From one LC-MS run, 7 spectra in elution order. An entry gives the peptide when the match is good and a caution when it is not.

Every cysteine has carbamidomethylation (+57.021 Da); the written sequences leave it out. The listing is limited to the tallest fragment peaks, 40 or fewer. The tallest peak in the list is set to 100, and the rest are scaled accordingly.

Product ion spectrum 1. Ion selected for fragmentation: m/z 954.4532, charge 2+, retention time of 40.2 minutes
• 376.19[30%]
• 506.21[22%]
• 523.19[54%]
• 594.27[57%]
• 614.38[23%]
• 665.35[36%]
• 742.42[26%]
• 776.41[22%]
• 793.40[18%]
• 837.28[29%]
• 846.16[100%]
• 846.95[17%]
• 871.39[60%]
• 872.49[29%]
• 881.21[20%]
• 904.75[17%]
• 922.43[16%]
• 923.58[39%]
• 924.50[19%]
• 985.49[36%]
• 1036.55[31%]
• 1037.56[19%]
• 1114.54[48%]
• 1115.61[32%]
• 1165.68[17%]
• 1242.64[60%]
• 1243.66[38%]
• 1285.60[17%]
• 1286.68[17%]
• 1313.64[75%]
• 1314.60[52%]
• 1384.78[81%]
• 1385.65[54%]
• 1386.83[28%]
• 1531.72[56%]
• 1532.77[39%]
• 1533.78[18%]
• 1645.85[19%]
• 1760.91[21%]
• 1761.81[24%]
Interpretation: TDRLQQENEQAAFNDK via the M+1 peak, 99%
Calculated monoisotopic mass: 1905.8817 Da
Explained intensity: 87%
Bond coverage: 12 of 15
Peak labels: [(376.19, "y3 +NDK"), (523.19, "y4 +F"), (594.27, "y5 +A"), (665.35, "y6 +A"), (793.40, "y7 +Q"), (922.43, "y8 +E"), (1036.55, "y9 +N"), (1165.68, "y10 +E"), (846.16, "y14++"), (614.38, "b5"), (742.42, "b6 +Q"), (871.39, "b7 +E"), (985.49, "b8 +N"), (1114.54, "b9 +E"), (1242.64, "b10 +Q"), (1313.64, "b11 +A"), (1384.78, "b12 +A"), (1531.72, "b13 +F"), (1645.85, "b14 +N"), (1760.91, "b15 +D"), (881.21, "b15++"), (506.21, "y4-NH3"), (776.41, "y7-NH3"), (1285.60, "a11"), (872.49, "b7 isotope"), (1037.56, "y9 isotope"), (1115.61, "b9 isotope"), (1243.66, "b10 isotope"), (1314.60, "b11 isotope"), (1385.65, "b12 isotope"), (1532.77, "b13 isotope"), (1761.81, "b15 isotope")]

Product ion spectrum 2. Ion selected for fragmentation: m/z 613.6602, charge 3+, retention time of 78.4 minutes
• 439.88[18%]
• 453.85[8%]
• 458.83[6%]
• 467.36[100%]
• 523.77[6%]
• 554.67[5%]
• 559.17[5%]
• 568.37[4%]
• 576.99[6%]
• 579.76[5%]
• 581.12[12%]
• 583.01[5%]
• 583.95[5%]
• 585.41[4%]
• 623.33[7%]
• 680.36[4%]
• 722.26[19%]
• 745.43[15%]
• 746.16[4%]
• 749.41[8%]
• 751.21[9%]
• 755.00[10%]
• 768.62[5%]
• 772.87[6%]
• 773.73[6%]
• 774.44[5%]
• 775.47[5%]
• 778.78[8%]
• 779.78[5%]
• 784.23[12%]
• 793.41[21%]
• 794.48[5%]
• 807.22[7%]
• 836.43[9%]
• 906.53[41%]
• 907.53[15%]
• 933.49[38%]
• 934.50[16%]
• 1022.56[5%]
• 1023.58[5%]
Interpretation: LLVHN[+0.9840]SQLPNVEEFAK, 50% or LLVHNSQ[+0.9840]LPNVEEFAK, 35%
Peak labels, taking the likeliest candidate: [(623.33, "y5"), (722.26, "y6 +V"), (836.43, "y7 +N"), (933.49, "y8 +P"), (467.36, "y8++"), (523.77, "y9++ +L"), (793.41, "b7"), (906.53, "b8 +L"), (453.85, "b8++"), (775.47, "b7-H2O"), (794.48, "b7 isotope"), (907.53, "b8 isotope"), (934.50, "y8 isotope")]

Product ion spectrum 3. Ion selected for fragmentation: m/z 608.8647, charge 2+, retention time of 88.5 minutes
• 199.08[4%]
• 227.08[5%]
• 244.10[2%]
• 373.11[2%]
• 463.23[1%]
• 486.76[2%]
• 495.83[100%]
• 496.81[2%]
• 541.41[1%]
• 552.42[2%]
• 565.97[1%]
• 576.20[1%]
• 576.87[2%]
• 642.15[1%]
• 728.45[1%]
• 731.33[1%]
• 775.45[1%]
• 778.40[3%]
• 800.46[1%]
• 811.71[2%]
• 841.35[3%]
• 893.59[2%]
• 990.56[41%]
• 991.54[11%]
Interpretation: ILPDYIIELK, 85%
Calculated monoisotopic mass: 1215.7115 Da
Explained intensity: 88%
Bond coverage: 3 of 9
Peak labels: [(778.40, "y6"), (990.56, "y8 +PD"), (495.83, "y8++"), (552.42, "y9++ +L"), (227.08, "b2 +IL"), (486.76, "y8-H2O++"), (199.08, "a2"), (991.54, "y8 isotope")]

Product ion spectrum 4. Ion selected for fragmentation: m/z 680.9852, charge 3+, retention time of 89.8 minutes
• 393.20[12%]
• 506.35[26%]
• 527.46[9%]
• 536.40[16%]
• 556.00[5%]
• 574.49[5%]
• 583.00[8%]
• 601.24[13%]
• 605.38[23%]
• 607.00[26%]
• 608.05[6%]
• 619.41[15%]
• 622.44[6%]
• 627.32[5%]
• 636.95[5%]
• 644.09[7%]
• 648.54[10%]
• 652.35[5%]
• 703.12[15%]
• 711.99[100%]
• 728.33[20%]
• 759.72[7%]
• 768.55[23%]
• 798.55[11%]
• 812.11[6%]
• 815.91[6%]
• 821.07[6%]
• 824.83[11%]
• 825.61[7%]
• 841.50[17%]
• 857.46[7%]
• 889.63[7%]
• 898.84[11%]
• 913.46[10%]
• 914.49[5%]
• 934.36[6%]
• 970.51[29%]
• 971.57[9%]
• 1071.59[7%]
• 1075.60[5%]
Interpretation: N[+0.9840]HTNFLLETGDEYLM[+15.9949]AR, 60% or NHTN[+0.9840]FLLETGDEYLM[+15.9949]AR, 35%
Peak labels, taking the likeliest candidate: [(393.20, "y3 +M[+15.9949]AR"), (506.35, "y4 +L"), (798.55, "y6 +EY"), (913.46, "y7 +D"), (601.24, "y10++ +ETG"), (728.33, "b6"), (841.50, "b7 +L"), (622.44, "b11++"), (768.55, "b13++ +EY"), (824.83, "b14++ +L"), (898.84, "b15++ +M[+15.9949]"), (652.35, "y5-NH3"), (648.54, "y11-H2O++"), (556.00, "b10-H2O++"), (815.91, "b14-H2O++"), (889.63, "b15-H2O++"), (527.46, "b9-H2O++ or y9-H2O++"), (536.40, "y9++ or b9++"), (970.51, "y8 or b8"), (914.49, "y7 isotope")]

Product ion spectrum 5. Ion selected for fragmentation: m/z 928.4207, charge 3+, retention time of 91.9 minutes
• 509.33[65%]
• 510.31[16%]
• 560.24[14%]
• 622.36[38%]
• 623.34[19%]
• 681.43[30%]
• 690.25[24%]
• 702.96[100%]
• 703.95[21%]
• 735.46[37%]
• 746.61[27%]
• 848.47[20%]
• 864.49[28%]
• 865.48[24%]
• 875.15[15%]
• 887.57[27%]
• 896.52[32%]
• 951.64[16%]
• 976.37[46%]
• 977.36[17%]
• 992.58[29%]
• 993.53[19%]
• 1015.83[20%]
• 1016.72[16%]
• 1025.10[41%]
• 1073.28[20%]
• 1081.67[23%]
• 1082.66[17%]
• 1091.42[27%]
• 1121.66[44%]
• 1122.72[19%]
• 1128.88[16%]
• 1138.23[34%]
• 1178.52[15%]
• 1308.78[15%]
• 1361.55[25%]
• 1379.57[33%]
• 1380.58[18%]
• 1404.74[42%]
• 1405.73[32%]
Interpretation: RNSSN[+0.9840]SGGSQN[+0.9840]SNSPWEQEIISQFK, 35% or RN[+0.9840]SSNSGGSQN[+0.9840]SNSPWEQEIISQFK, 25% or RNSSN[+0.9840]SGGSQ[+0.9840]NSNSPWEQEIISQFK, 10% or RN[+0.9840]SSNSGGSQ[+0.9840]NSNSPWEQEIISQFK, 10%
Peak labels, taking the likeliest candidate: [(509.33, "y4"), (622.36, "y5 +I"), (735.46, "y6 +I"), (864.49, "y7 +E"), (992.58, "y8 +Q"), (1121.66, "y9 +E"), (1404.74, "y11 +PW"), (702.96, "y11++"), (746.61, "y12++ +S"), (560.24, "b5"), (848.47, "b9"), (976.37, "b10 +Q"), (1091.42, "b11 +N[+0.9840]"), (1178.52, "b12 +S"), (1379.57, "b14 +NS"), (690.25, "b14++"), (896.52, "b17++ +PWE"), (1025.10, "b19++ +QE"), (1081.67, "b20++ +I"), (1138.23, "b21++ +I"), (1361.55, "b14-H2O"), (681.43, "b14-H2O++"), (887.57, "b17-H2O++"), (951.64, "b18-H2O++"), (510.31, "y4 isotope"), (623.34, "y5 isotope"), (977.36, "b10 isotope"), (993.53, "y8 isotope"), (1122.72, "y9 isotope"), (1380.58, "b14 isotope"), (1405.73, "y11 isotope")]

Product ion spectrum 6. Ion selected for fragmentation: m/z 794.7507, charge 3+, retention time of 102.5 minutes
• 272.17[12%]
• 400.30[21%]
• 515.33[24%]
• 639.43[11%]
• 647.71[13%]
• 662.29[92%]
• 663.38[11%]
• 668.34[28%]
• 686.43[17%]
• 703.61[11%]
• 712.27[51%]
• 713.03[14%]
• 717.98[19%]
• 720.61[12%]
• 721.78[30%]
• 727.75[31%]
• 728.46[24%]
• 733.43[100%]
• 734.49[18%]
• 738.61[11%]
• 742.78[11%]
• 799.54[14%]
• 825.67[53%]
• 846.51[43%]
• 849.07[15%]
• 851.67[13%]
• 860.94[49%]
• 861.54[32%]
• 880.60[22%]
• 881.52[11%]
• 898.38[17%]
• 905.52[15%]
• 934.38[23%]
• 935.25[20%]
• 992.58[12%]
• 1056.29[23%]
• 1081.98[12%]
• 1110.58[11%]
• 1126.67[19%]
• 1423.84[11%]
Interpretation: ETIN[+0.9840]NILVNNPAEILAFDQPR, 55% or ETINN[+0.9840]ILVNNPAEILAFDQPR, 40%
Peak labels, taking the likeliest candidate: [(272.17, "y2 +PR"), (400.30, "y3 +Q"), (515.33, "y4 +D"), (662.29, "y5 +F"), (733.43, "y6 +A"), (846.51, "y7 +L"), (742.78, "y13++"), (849.07, "y15++ +LV"), (905.52, "y16++ +I"), (686.43, "b6"), (799.54, "b7 +L"), (1126.67, "b10 +VNN"), (647.71, "b12++ +PA"), (1423.84, "b13 +E"), (712.27, "b13++"), (825.67, "b15++ +IL"), (860.94, "b16++ +A"), (934.38, "b17++ +F"), (1056.29, "b19++ +DQ"), (668.34, "b6-H2O"), (880.60, "b8-H2O"), (703.61, "b13-H2O++"), (663.38, "y5 isotope"), (734.49, "y6 isotope")]

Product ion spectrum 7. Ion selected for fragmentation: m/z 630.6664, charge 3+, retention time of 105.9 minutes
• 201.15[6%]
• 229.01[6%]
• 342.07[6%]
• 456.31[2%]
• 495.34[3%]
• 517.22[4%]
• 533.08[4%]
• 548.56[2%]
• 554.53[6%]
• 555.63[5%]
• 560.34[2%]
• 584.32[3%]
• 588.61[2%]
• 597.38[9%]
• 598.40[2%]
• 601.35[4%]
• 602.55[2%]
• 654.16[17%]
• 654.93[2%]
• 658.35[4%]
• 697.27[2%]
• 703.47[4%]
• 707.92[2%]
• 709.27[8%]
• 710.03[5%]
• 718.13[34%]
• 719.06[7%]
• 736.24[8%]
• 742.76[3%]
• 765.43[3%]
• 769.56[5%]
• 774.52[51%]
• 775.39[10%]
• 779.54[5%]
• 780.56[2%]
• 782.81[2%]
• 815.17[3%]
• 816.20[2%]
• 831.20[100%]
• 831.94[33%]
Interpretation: DILLQIENFDHYIQK via the M+1 peak, 90%
Calculated monoisotopic mass: 1887.9731 Da
Explained intensity: 63%
Bond coverage: 6 of 14
Peak labels: [(597.38, "y9++"), (654.16, "y10++ +I"), (718.13, "y11++ +Q"), (774.52, "y12++ +L"), (831.20, "y13++ +L"), (229.01, "b2 +DI"), (342.07, "b3 +L"), (601.35, "b10++"), (201.15, "a2"), (709.27, "y11-H2O++ or y11-NH3++")]

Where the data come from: Species in the dataset: Mesomycoplasma hyopneumoniae 232 and Mycoplasma feriruminatoris. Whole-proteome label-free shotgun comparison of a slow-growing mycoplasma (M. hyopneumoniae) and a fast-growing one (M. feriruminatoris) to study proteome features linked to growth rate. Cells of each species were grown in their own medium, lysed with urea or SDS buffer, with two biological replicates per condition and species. Experimental condition: strain: 232; material: cells; medium: Hayflick medium without glucose with 0.5% sodium pyruvate; time: 48 h growth. Protease: trypsin. These are CID spectra acquired on LTQ Orbitrap Velos. Fragment masses are of low resolution, good to about 0.5 m/z.